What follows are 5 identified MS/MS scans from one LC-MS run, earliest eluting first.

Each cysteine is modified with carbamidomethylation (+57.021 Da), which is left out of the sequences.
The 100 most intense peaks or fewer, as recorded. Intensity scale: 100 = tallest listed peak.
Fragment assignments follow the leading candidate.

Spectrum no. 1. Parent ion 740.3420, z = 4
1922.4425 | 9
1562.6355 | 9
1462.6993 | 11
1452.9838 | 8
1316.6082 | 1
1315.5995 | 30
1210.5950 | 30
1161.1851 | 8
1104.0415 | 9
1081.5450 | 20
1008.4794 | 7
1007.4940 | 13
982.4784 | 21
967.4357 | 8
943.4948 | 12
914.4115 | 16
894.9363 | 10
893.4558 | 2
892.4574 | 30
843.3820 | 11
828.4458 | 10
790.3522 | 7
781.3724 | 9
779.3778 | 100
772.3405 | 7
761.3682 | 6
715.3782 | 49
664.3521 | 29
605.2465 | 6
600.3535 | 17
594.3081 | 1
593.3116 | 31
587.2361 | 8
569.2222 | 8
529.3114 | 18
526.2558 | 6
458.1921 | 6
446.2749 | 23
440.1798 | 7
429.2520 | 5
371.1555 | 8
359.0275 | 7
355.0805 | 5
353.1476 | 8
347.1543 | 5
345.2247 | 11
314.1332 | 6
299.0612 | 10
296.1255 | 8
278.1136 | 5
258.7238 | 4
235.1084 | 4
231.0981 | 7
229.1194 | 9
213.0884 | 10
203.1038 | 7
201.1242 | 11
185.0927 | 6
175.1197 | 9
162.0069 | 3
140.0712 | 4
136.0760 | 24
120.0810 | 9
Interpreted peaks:
* 175.1197 = y1+ +R
* 345.2247 = y3+ +GI
* 446.2749 = y4+ +T
* 593.3116 = y5+ +M(+15.99)
* 664.3521 = y6+ +A
* 779.3778 = y7+ +D
* 892.4574 = y8+ +I
* 1007.4940 = y9+ +D
* 1104.0415 = y20++
* 231.0981 = b2+ +ET
* 605.2465 = b6+
* 429.2520 = y4-NH3+
* 529.3114 = y5-CH4SO+
* 600.3535 = y6-CH4SO+
* 715.3782 = y7-CH4SO+
* 761.3682 = y7-H2O+
* 943.4948 = y9-CH4SO+
* 894.9363 = y16-NH3++
* 1008.4794 = y18-NH3++
* 213.0884 = b2-H2O+
* 314.1332 = b3-H2O+
* 371.1555 = b4-H2O+
* 458.1921 = b5-H2O+
* 587.2361 = b6-H2O+
* 967.4357 = b18-H2O++
* 203.1038 = a2+
* 201.1242 = internal ID-CO
* 229.1194 = internal ID
* 235.1084 = internal FS
* 120.0810 = immonium F
* 136.0760 = immonium Y
* 893.4558 = y8+ iso1
Shortlist:
1. ETTGSEFSSNLAAHIDQYDIDAM(+15.99)TGIR 0.90
Molecular formula: C124H192N34O48S
Mass error: +1.4 ppm
Bonds covered: 11 of 26
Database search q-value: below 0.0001

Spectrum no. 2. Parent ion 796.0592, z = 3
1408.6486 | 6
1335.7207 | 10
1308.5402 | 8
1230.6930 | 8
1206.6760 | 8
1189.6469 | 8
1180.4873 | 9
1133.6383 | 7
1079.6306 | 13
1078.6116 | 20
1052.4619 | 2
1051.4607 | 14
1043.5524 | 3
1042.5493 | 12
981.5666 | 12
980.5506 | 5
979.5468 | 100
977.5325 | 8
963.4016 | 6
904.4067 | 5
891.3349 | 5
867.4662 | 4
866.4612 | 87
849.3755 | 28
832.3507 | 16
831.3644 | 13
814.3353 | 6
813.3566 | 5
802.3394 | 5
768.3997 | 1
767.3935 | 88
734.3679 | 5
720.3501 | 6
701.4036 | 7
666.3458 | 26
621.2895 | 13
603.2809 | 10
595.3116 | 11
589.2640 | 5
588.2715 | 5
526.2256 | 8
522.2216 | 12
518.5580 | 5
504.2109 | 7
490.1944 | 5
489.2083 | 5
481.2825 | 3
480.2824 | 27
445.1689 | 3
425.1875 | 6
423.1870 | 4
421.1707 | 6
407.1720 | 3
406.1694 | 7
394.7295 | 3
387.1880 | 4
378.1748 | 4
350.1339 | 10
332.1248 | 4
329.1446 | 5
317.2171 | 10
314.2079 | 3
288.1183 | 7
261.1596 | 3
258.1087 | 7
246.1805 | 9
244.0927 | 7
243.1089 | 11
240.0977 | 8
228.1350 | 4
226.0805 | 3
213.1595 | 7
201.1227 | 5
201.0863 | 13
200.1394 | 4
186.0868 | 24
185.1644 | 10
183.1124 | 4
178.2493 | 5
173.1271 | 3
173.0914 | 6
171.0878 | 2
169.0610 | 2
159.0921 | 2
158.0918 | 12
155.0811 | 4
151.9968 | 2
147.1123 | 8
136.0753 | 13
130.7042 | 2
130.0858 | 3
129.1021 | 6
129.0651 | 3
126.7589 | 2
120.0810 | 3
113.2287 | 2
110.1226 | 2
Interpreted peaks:
* 147.1123 = y1+ +K
* 246.1805 = y2+ +V
* 317.2171 = y3+ +A
* 480.2824 = y4+ +Y
* 595.3116 = y5+ +D
* 666.3458 = y6+ +A
* 767.3935 = y7+ +T
* 866.4612 = y8+ +V
* 979.5468 = y9+ +I
* 1078.6116 = y10+ +V
* 1206.6760 = y11+ +Q
* 1335.7207 = y12+ +E
* 734.3679 = y21+++
* 186.0868 = b2+ +NA
* 243.1089 = b3+ +G
* 406.1694 = b4+ +Y
* 849.3755 = b9+
* 1051.4607 = b11+ +MA
* 1180.4873 = b12+ +E
* 1308.5402 = b13+ +Q
* 129.1021 = y1-H2O+
* 130.0858 = y1-NH3+
* 1189.6469 = y11-NH3+
* 169.0610 = b2-NH3+
* 226.0805 = b3-NH3+
* 489.2083 = b5-H2O+
* 490.1944 = b5-NH3+
* 588.2715 = b6-H2O+
* 589.2640 = b6-NH3+
* 831.3644 = b9-H2O+
* 832.3507 = b9-NH3+
* 963.4016 = b10-NH3+
* 158.0918 = a2+
* 378.1748 = a4+
* 129.0651 = internal AG
* 155.0811 = internal TA-H2O
* 173.0914 = internal TA
* 173.1271 = internal TV-CO
* 183.1124 = internal TV-H2O
* 185.1644 = internal VI-CO
* 200.1394 = internal QV-CO
* 201.0863 = internal AE
* 201.1227 = internal TV
* 213.1595 = internal VI
* 228.1350 = internal QV
* 240.0977 = internal EQ-H2O
* 244.0927 = internal DGA
* 258.1087 = internal EQ
* 288.1183 = internal TAD
* 314.2079 = internal IVT
* 329.1446 = internal AEQ
* 332.1248 = internal MAE
* 350.1339 = internal ADY
* 387.1880 = internal VTAD
* 421.1707 = internal ADYA
* 136.0753 = immonium Y
* 407.1720 = b4+ iso1
* 481.2825 = y4+ iso1
* 768.3997 = y7+ iso1
* 867.4662 = y8+ iso1
* 980.5506 = y9+ iso1
* 1052.4619 = b11+ iso1
Shortlist:
1. NAGYTVDGAMAEQVIVTADYAVK 0.99
Molecular formula: C104H164N26O36S
Mass error: +1.5 ppm
Bonds covered: 16 of 22
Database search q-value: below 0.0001

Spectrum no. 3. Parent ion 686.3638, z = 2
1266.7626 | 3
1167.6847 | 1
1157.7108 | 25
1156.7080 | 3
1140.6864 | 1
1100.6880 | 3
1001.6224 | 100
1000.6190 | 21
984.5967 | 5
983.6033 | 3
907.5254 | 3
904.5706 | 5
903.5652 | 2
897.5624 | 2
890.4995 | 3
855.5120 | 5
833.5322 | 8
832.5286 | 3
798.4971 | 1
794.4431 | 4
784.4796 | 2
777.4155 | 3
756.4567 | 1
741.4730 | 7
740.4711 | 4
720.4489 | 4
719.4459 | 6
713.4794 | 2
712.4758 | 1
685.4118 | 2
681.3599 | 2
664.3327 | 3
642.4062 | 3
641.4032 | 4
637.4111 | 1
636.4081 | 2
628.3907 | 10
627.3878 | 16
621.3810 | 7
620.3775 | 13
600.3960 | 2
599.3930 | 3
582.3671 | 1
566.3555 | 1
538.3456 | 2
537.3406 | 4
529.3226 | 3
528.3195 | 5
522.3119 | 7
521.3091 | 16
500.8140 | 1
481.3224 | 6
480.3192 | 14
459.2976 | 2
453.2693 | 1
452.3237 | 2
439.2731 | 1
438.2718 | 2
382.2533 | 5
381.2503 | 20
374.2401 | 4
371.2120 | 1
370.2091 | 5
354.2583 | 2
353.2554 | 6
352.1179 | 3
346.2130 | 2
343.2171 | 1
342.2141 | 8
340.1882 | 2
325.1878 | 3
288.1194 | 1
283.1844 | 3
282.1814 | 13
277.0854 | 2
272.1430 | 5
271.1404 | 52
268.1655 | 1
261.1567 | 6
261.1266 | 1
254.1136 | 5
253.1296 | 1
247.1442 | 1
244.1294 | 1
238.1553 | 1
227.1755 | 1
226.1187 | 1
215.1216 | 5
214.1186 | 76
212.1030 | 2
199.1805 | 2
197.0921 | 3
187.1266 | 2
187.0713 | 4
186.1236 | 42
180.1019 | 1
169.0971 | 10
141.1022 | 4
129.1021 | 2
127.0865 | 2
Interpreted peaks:
* 352.1179 = y3+ +M(+15.99)EG
* 227.1755 = b2+ +LL
* 681.3599 = b6+
* 794.4431 = b7+ +L
* 907.5254 = b8+ +L
* 187.0713 = y2-H2O+
* 288.1194 = y3-CH4SO+
* 664.3327 = b6-NH3+
* 777.4155 = b7-NH3+
* 890.4995 = b8-NH3+
* 199.1805 = a2+
Shortlist:
1. LLNNPELLLM(+15.99)EG 0.90
Molecular formula: C60H102N14O20S
Mass error: +1.1 ppm
Bonds covered: 5 of 11
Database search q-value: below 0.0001
Apparently also in the isolation window: NVGVPALVVFLNK (2+, m/z 685.41): b2+ 214.1186, y2+ 261.1567, b3+ 271.1404, b4+ 370.2091, y3+ 374.2401, y4+ 521.3091, y5+ 620.3775, y6+ 719.4459, y7+ 832.5286, y8+ 903.5652, y9+ 1000.6190, y11+ 1156.7080

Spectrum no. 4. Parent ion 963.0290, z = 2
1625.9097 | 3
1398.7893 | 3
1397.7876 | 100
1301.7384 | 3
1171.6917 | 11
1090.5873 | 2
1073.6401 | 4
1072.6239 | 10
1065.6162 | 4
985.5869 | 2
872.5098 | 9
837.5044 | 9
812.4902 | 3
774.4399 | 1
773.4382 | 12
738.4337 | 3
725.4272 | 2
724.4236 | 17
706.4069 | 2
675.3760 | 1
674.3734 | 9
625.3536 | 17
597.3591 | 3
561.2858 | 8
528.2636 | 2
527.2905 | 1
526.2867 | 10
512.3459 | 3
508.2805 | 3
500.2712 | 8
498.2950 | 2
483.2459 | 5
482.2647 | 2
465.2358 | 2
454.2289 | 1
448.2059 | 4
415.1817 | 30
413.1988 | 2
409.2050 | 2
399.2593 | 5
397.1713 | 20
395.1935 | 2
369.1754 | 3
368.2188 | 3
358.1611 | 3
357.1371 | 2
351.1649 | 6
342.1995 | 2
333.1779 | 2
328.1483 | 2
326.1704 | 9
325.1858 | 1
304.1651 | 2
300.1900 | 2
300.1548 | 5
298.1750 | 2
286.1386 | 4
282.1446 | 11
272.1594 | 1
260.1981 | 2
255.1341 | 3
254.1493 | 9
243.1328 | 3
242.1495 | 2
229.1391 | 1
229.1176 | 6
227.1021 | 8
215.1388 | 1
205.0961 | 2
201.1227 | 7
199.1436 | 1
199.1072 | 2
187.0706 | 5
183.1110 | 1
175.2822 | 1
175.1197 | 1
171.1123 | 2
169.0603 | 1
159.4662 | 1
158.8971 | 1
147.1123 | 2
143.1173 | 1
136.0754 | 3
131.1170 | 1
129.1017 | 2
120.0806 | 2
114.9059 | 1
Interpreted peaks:
* 147.1123 = y1+ +K
* 333.1779 = y3+ +AD
* 448.2059 = y4+ +D
* 561.2858 = y5+ +L
* 674.3734 = y6+ +I
* 773.4382 = y7+ +V
* 872.5098 = y8+ +V
* 985.5869 = y9+ +L
* 1072.6239 = y10+ +S
* 1171.6917 = y11+ +V
* 1397.7876 = y13+ +PE
* 1625.9097 = y15+ +DI
* 187.0706 = b2+ +EG
* 300.1548 = b3+ +I
* 415.1817 = b4+ +D
* 528.2636 = b5+ +I
* 129.1017 = y1-H2O+
* 169.0603 = b2-H2O+
* 282.1446 = b3-H2O+
* 397.1713 = b4-H2O+
* 272.1594 = a3+
* 500.2712 = a5+
* 143.1173 = internal GI-CO
* 171.1123 = internal GI
* 183.1110 = internal SL-H2O
* 199.1072 = internal PE-CO
* 199.1436 = internal VV
* 201.1227 = internal SL
* 227.1021 = internal PE
* 229.1176 = internal ID
* 286.1386 = internal GID
* 300.1900 = internal VSL
* 326.1704 = internal DIP
* 342.1995 = internal IDI
* 399.2593 = internal VSLV
* 526.2867 = internal PEVSL
* 625.3536 = internal PEVSLV
* 527.2905 = internal PEVSL iso1
* 675.3760 = y6+ iso1
* 774.4399 = y7+ iso1
* 1398.7893 = y13+ iso1
Shortlist:
1. EGIDIPEVSLVVILDADK 0.99
Molecular formula: C86H145N19O30
Mass error: +1.5 ppm
Bonds covered: 14 of 17
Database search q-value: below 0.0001

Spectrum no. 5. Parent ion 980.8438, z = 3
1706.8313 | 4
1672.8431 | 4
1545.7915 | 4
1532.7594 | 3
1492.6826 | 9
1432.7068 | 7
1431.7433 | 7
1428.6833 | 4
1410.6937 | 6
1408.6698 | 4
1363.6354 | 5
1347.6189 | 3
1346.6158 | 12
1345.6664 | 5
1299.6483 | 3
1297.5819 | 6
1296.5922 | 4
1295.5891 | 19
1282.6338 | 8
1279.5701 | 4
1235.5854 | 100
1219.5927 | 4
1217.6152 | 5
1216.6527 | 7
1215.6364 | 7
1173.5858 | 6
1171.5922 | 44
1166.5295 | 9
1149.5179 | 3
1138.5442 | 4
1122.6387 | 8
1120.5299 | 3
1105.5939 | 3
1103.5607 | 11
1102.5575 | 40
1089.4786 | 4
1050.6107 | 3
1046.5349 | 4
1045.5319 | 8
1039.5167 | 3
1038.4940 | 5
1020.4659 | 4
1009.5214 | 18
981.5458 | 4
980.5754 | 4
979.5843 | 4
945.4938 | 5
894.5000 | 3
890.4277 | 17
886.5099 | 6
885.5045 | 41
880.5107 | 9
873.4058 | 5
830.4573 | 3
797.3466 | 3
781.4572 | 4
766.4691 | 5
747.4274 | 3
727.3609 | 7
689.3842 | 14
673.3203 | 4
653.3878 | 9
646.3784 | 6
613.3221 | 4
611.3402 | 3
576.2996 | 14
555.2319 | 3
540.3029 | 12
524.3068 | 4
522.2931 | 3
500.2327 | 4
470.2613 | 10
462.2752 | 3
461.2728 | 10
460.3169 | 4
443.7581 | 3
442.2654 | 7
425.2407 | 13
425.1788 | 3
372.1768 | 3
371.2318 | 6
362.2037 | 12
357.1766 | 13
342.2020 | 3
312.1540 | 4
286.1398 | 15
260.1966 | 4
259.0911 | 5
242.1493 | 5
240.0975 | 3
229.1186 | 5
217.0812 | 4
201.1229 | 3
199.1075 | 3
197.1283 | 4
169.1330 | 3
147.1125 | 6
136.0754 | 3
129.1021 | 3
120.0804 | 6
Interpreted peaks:
* 147.1125 = y1+ +K
* 260.1966 = y2+ +I
* 460.3169 = y4+ +SL
* 646.3784 = y6+ +GE
* 747.4274 = y7+ +T
* 1138.5442 = y10+ +EDM(+15.99)
* 1235.5854 = y11+ +P
* 1363.6354 = y12+ +Q
* 1492.6826 = y13+ +E
* 286.1398 = b3+ +LGD
* 470.2613 = b5+ +LA
* 1122.6387 = b11+
* 129.1021 = y1-H2O+
* 830.4573 = y8-CH4SO+
* 945.4938 = y9-CH4SO+
* 1120.5299 = y10-H2O+
* 1171.5922 = y11-CH4SO+
* 1299.6483 = y12-CH4SO+
* 1346.6158 = y12-NH3+
* 673.3203 = y12-H2O++
* 1428.6833 = y13-CH4SO+
* 442.2654 = a5+
* 342.2020 = internal LLD
* 357.1766 = internal VEQ
* 540.3029 = internal PTLLD
* 653.3878 = internal PTLLDL
* 1347.6189 = y12-NH3+ iso1
Shortlist:
1. LGDLAPTLLDLLNVEQPEDM(+15.99)TGESLIK 0.99
Molecular formula: C128H214N30O46S
Mass error: +1.6 ppm
Bonds covered: 12 of 26
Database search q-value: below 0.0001
Apparently also in the isolation window: IQEELNYFEEIVSEIGCPVIDVSQK (3+, m/z 980.15): b2+ 242.1493, y3+ 362.2037, y4+ 461.2728, b4+ 500.2327, y5+ 576.2996, b5+ 613.3221, y6+ 689.3842, b6+ 727.3609, y8+ 885.5045, b7+ 890.4277, y9+ 1045.5319, y10+ 1102.5575, b9+ 1166.5295, y11+ 1215.6364, b11+ 1408.6698

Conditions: The sample under study is from Staphylococcus aureus. Cleaved with trypsin. Instrument | Orbitrap Fusion Lumos.